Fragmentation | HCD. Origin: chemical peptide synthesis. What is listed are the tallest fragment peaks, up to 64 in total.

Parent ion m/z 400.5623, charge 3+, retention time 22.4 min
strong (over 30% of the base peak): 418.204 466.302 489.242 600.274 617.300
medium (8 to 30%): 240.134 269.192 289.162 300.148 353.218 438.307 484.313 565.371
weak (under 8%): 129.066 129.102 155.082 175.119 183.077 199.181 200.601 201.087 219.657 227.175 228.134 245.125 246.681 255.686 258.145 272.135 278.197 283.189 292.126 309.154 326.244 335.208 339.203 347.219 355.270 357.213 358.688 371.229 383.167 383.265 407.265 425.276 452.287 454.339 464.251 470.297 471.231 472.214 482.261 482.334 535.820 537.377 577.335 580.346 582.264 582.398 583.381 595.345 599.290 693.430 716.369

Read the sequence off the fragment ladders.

Precursor m/z 400.5623 at 3+ works out to 1198.665 Da neutral mass.

y ladder, read from the C-terminal end, beginning with water plus a proton (19.018):
y1 175.119: +156.101 = R
y2 289.162: +114.043 = N
y3 418.204: +129.042 = E
y4 489.242: +71.038 = A
y5 617.300: +128.058 = Q
y6 716.369: +99.069 = V
Delta (MH+ - last y): 483.30 = residues left unassigned

b series read N-terminus first; origin at a proton (1.007):
b2 258.145: +257.138 = a gap that fits E + K, or R + T (order open)
b3 371.229: +113.084 = L/I
b4 484.313: +113.084 = L/I
b5 583.381: +99.068 = V

The steps fix {257.138}LLVQAENR, where a mass stands for residues that they leave open. L is written for L/I.

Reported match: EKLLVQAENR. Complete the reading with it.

EK accounts for the 257.138 gap (calc. 257.138).
Total: 1198.667 Da calculated, 1198.665 Da from the precursor.

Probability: 0.99
Explained peaks: 175.119 (y1), 289.162 (y2), 418.204 (y3), 489.242 (y4), 245.125 (y4^2+), 617.300 (y5), 309.154 (y5^2+), 716.369 (y6), 358.688 (y6^2+), 535.820 (y9^2+), 258.145 (b2), 371.229 (b3), 484.313 (b4), 583.381 (b5), 272.135 (y2-NH3), 200.601 (y3-H2O^2+), 471.231 (y4-H2O), 472.214 (y4-NH3), 599.290 (y5-H2O), 600.274 (y5-NH3), 300.148 (y5-H2O^2+), 240.134 (b2-H2O), 353.218 (b3-H2O), 466.302 (b4-H2O), 565.371 (b5-H2O), 283.189 (b5-H2O^2+), 693.430 (b6-H2O), 347.219 (b6-H2O^2+), 183.077 (internal AE-H2O), 199.181 (internal LL-CO), 201.087 (internal AE), 227.175 (internal LL), 228.134 (internal VQ), 326.244 (internal LLV), 355.270 (internal KLL), 454.339 (internal KLLV)